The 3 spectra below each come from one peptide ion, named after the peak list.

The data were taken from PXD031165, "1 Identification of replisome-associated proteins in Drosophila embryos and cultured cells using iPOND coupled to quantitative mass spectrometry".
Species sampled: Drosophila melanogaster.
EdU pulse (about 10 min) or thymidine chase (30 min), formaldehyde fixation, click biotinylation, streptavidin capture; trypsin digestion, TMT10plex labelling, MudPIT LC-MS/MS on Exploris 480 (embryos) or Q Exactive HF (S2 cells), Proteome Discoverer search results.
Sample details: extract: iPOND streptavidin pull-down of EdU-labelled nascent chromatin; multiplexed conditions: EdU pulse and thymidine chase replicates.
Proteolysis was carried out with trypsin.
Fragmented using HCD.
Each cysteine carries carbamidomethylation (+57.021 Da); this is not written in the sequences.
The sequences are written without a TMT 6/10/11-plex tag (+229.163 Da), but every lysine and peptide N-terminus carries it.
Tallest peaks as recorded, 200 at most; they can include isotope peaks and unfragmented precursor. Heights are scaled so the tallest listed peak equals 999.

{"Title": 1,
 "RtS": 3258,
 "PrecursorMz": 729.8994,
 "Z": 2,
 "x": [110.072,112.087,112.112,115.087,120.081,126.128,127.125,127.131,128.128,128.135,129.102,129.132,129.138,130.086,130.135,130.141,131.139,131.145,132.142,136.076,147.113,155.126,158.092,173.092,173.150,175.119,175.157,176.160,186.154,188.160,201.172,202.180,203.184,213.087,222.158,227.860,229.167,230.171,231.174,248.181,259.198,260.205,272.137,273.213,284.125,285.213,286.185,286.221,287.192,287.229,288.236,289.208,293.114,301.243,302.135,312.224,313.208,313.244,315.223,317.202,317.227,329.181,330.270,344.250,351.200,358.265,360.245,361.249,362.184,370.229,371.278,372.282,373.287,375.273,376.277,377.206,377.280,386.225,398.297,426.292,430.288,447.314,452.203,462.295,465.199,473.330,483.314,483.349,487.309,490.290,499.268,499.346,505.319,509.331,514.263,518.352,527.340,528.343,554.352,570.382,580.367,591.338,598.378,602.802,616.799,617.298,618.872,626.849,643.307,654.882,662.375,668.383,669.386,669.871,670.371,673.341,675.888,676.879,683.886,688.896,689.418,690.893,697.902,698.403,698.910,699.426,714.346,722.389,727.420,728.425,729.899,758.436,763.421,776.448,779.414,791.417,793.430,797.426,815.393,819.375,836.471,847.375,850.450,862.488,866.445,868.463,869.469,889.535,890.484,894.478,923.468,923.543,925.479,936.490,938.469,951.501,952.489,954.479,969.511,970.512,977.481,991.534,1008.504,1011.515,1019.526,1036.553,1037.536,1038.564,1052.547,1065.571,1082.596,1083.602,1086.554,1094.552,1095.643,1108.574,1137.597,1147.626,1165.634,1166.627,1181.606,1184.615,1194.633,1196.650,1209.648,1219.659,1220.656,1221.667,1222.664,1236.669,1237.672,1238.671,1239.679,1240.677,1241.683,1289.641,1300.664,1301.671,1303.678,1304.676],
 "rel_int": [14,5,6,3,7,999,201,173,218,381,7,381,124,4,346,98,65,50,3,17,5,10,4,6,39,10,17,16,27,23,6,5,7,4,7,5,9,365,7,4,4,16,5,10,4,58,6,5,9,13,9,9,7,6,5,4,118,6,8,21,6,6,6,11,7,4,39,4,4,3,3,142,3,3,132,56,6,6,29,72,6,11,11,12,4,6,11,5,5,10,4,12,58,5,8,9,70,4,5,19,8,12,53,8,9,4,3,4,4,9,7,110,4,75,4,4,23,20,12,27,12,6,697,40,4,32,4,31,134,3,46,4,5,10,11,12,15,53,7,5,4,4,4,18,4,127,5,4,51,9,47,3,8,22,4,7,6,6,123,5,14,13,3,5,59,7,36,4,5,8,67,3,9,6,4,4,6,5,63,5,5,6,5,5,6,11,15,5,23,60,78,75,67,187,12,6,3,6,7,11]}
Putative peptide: M[+15.9949]ITAEYEK [99%]
Mass error: +0.1 ppm
Cleavages seen: 7 of 7
Matched peaks:
- reporter, 126.13
- prec-64^2, 697.90
- reporter, 128.14
- reporter, 129.13
- whole tag, 230.17
- reporter, 130.14
- reporter, 128.13
- reporter, 127.13
- reporter, 127.13
- b5-64, 727.42
- y1, 376.28
- y5, 868.46
- reporter, 129.14
- y6, 969.51
- y3, 668.38
- reporter, 130.14
- b2-64, 426.29
- b3-64, 527.34
- y7, 1082.60
- reporter, 131.14
- b7-64, 1019.53
- y2, 505.32
- b1, 377.21
- y4, 797.43
- b4-64, 598.38
- b6-64, 890.48
- reporter, 131.15
- prec^2, 729.90
- prec-64^2 isotope, 698.40
- Imm-Y, 136.08
- b5, 791.42
- a2, 462.30
- b3, 591.34
- y4-18, 779.41
- b2, 490.29
- y7-17, 1065.57
- y6-18, 951.50
- b4, 662.38
- whole tag isotope, 231.17
- y1 isotope, 377.28
- y6-17, 952.49
- b6, 954.48
- y6 isotope, 970.51
- y2-18, 487.31
- y5 isotope, 869.47
- int. TAE, 302.14
- a5, 763.42
- b3-64 isotope, 528.34
- y3 isotope, 669.39
- int. TAEY, 465.20
- y5-18, 850.45
- int. TAE-18, 284.13
- y1-18, 358.27
- prec-64^2 2nd isotope, 698.91
- b5-64 isotope, 728.43
- y7 isotope, 1083.60
- reporter isotope, 132.14

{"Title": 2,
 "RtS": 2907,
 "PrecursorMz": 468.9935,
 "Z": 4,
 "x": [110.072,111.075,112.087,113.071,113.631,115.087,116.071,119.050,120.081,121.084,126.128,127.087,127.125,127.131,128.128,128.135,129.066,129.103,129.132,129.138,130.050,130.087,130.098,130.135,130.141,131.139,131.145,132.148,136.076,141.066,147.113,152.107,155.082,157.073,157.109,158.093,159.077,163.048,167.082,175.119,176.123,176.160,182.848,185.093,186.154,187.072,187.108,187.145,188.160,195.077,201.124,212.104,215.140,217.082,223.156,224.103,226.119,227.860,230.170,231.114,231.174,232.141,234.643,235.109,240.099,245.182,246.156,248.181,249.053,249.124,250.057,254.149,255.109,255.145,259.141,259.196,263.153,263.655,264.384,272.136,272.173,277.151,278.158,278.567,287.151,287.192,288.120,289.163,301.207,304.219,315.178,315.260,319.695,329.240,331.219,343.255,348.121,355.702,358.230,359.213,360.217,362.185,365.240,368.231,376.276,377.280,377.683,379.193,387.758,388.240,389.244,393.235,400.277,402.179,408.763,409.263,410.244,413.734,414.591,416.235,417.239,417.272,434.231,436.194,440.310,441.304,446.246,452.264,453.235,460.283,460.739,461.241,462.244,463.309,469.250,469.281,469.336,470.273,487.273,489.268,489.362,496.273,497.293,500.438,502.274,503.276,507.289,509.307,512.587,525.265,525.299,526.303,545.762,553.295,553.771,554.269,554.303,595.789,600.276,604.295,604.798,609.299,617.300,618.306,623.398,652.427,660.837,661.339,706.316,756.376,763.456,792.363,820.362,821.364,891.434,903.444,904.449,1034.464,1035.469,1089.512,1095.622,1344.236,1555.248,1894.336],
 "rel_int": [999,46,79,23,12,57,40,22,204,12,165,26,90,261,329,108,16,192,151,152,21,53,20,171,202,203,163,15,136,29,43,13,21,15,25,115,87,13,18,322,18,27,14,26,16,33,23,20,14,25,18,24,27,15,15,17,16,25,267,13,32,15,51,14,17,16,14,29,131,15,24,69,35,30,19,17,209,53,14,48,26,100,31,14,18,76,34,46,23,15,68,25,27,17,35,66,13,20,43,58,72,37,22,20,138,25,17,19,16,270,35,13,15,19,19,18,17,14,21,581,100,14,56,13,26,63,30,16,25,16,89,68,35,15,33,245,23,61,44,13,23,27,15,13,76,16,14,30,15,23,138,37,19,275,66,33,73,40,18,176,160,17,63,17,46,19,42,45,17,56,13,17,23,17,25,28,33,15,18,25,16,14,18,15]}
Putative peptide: GEHLTGEFRDNVNR [99%]
Mass error: +0.4 ppm
Cleavages seen: 11 of 13
Matched peaks:
- Imm-H, 110.07
- b2, 416.24
- reporter, 128.13
- y1, 175.12
- b3, 553.30
- a2, 388.24
- whole tag, 230.17
- reporter, 127.13
- Imm-F, 120.08
- reporter, 131.14
- reporter, 130.14
- y10^2, 604.30
- reporter, 130.14
- reporter, 126.13
- reporter, 131.15
- y10^2 isotope, 604.80
- reporter, 129.14
- reporter, 129.13
- a3, 525.30
- y1-17, 158.09
- reporter, 128.14
- b2 isotope, 417.24
- b3^2, 277.15
- reporter, 127.13
- y7^2, 460.74
- int. TG, 159.08
- Imm-R-17, 112.09
- y4, 502.27
- b1, 287.19
- b3 isotope, 554.30
- y7^2 isotope, 461.24
- y9^2, 553.77
- y5, 617.30
- y6-17, 756.38
- y2-17, 272.14
- Imm-H isotope, 111.08
- y2, 289.16
- y11^2 isotope, 661.34
- y11^2, 660.84
- a3 isotope, 526.30
- a2 isotope, 389.24
- int. TGE, 288.12
- y9^2 isotope, 554.27
- int. GE, 187.07
- whole tag isotope, 231.17
- int. TG-18, 141.07
- y7-17, 903.44
- int. LT, 215.14
- y9-17, 1089.51
- y1-18, 157.11
- y8^2, 525.27
- int. LT-28, 187.15
- y5-17, 600.28
- y1 isotope, 176.12
- y5 isotope, 618.31
- a1, 259.20
- y4 isotope, 503.28
- reporter isotope, 132.15
- Imm-F isotope, 121.08

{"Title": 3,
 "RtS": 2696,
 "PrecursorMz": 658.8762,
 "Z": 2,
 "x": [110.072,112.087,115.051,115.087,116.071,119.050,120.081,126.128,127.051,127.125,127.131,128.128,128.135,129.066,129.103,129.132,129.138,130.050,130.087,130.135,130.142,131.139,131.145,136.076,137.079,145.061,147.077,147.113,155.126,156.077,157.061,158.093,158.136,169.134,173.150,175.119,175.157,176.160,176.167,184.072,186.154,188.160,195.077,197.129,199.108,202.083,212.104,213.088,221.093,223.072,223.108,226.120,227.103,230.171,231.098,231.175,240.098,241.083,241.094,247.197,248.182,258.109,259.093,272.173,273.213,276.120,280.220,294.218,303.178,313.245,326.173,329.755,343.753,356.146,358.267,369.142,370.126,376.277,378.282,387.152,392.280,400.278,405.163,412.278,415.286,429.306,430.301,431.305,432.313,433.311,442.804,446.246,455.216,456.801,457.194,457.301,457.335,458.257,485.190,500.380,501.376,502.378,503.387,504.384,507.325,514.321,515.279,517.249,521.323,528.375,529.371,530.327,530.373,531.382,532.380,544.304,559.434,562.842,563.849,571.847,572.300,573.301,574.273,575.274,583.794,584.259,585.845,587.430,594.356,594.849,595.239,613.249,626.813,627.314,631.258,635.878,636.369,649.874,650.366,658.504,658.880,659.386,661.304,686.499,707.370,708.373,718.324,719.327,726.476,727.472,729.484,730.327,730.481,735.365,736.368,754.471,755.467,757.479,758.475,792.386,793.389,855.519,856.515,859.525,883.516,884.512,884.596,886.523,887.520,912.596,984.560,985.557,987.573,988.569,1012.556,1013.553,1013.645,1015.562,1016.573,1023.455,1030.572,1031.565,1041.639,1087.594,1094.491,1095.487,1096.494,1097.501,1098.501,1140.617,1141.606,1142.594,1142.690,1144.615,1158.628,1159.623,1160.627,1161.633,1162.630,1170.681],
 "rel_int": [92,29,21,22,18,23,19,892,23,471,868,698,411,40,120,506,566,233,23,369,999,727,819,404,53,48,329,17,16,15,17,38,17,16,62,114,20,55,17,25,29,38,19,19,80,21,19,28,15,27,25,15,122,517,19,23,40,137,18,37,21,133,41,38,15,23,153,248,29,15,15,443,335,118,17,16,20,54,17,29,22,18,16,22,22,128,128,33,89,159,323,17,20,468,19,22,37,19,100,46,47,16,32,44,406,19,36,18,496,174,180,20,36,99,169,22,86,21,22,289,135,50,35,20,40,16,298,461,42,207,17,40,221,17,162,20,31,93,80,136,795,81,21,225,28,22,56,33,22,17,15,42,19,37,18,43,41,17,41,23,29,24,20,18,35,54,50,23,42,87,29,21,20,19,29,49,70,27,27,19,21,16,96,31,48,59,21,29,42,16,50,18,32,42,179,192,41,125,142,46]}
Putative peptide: KVPEEEQ [95%]
Mass error: -0.8 ppm
Cleavages seen: 5 of 6
Matched peaks:
- reporter, 130.14
- reporter, 126.13
- reporter, 127.13
- reporter, 131.15
- prec^2, 658.88
- reporter, 131.14
- reporter, 128.13
- reporter, 129.14
- whole tag, 230.17
- reporter, 129.13
- b5^2, 521.32
- reporter, 127.13
- b4^2, 456.80
- b1, 587.43
- reporter, 128.14
- reporter, 130.14
- y1, 147.08
- b6^2, 585.85
- b2, 686.50
- y5, 631.26
- y2-18, 258.11
- int. PEE, 356.15
- int. PEEE, 485.19
- b5, 1041.64
- prec-18^2, 649.87
- b4, 912.60
- a1, 559.43
- prec^2 isotope, 659.39
- prec-17^2, 650.37
- a5, 1013.65
- a4, 884.60
- b6, 1170.68
- y6, 730.33
- y2-17, 259.09
- y1-18, 129.07
- y5-18, 613.25
- a6, 1142.69
- y3-18, 387.15
- whole tag isotope, 231.18
- y2, 276.12
- b4^2 isotope, 457.30
- int. VPEE, 455.22
- y3, 405.16
- int. VPE, 326.17